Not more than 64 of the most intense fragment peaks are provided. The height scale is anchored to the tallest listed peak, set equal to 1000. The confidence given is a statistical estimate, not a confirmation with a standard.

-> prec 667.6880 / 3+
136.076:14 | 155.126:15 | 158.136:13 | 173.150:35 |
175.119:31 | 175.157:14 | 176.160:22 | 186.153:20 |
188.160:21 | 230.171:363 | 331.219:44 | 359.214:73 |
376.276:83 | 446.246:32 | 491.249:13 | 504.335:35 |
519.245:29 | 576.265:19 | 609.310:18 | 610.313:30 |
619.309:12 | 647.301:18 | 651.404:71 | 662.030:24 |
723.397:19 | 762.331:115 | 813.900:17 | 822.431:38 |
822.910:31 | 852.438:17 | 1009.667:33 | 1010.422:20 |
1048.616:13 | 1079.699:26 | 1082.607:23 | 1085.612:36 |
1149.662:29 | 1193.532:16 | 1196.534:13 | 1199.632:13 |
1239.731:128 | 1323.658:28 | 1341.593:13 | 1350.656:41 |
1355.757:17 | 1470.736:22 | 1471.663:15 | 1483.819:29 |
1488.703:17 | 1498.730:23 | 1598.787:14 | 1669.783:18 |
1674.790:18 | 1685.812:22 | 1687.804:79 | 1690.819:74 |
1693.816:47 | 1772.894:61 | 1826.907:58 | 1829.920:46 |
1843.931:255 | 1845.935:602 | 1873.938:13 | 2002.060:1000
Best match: (tmt)-EC(cam)GADC(cam)AK(tmt)FQK(tmt)
Match confidence: 99%
Elemental formula: C77[13C]12H144N19[15N]3O25S2
Calculated mass: 2000.0428 Da
Intensity explained: 26%
Bonds covered: 9 of 10
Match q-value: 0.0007
Organism: Homo sapiens
Neutral mass: 2000.042 Da
Marked peaks: [(376.276, "y1"), (504.335, "y2"), (651.404, "y3"), (1079.699, "y5"), (1239.731, "y6"), (359.214, "b1"), (519.245, "b2"), (576.265, "b3"), (647.301, "b4"), (762.331, "b5"), (1350.656, "b8"), (331.219, "a1"), (491.249, "a2"), (619.309, "a4"), (230.171, "whole tag")]

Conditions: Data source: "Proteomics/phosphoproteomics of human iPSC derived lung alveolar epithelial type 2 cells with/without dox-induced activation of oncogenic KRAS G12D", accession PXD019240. The sample derives from Homo sapiens. The sample: strain: iPSC line with NKX2-1 GFP and SFTPC tdTomato reporters; material: iPSC-derived alveolar epithelial type 2 cells; genotype: doxycycline-inducible KRAS G12D in AAVS1; extract: whole proteome; tmt mix: doxycycline vs vehicle. The digest was prepared with trypsin. Run on Q Exactive HF-X. These are deconvoluted peaks, so an ion of higher charge, the precursor included, can appear at its 1+ m/z.